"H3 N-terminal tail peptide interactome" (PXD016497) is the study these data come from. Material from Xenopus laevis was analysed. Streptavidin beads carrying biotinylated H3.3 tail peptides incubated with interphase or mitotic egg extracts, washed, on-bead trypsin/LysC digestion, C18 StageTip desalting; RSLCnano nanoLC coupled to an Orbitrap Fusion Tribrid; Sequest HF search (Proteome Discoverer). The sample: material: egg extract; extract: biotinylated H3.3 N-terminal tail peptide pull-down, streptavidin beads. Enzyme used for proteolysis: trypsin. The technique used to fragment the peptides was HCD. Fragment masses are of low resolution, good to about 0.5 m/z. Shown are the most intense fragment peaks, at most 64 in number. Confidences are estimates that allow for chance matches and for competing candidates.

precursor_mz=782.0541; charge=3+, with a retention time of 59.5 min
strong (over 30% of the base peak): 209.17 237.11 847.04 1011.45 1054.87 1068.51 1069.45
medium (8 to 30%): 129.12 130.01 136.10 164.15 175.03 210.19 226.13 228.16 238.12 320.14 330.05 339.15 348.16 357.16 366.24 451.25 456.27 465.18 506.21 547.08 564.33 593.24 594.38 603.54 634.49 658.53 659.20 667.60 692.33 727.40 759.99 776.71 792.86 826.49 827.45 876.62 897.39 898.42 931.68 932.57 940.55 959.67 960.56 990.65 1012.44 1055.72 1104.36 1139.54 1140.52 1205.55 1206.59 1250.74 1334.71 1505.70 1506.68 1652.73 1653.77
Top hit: HVEVQVFGDQHGNAVYLFER
ID confidence: 0.99
Theoretical neutral mass: 2343.1396 Da; Precursor mass error: +0.4 ppm; Intensity explained: 60%; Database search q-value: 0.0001; Stretches of unproven order: G8-Q10, G12-N13, F18-E19
Marked peaks: 136.10 (Y immonium); 175.03 (y1+); 209.17 (a2+); 226.13 (y3++); 237.11 (b2+); 348.16 (b3-H2O+); 366.24 (b3+); 451.25 (y3+); 465.18 (b4+); 506.21 (b9++ or y8++); 564.33 (y4+); 593.24 (b5+); 594.38 (b5+ isotope); 603.54 (y10++); 658.53 (y11-H2O++ or b12-H2O++); 667.60 (y11++ or b12++); 692.33 (b6+); 727.40 (y5+); 759.99 (b14++); 826.49 (y6+); 876.62 (y15++); 897.39 (y7+); 898.42 (y7+ isotope); 940.55 (y16++); 1011.45 (y8+ or b9+); 1054.87 (y18++); 1068.51 (y9+); 1104.36 (y19++); 1139.54 (b10+); 1205.55 (y10+); 1206.59 (y10+ isotope); 1505.70 (y13+); 1652.73 (y14+)